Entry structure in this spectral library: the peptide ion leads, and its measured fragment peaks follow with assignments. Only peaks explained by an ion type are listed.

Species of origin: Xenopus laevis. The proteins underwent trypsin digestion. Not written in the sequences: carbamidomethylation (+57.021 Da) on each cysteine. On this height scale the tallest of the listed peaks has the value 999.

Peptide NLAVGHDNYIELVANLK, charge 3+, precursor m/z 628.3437
(200.14 999) a2+
(86.10 937) immonium L/I
(1655.90 567) y15+
(544.35 457) y5+
(445.27 427) y4+
(136.07 410) immonium Y
(428.24 410) y4-NH3+
(786.48 357) y7+
(984.44 345) b9+
(1485.76 263) y13+
(129.10 247) y1-H2O+
(398.23 232) b4+
(768.45 228) y7-H2O+
(1291.69 224) y11+
(284.20 212) internal LAV
(899.58 210) y8+
(1226.55 210) b11+
P(correct): 99%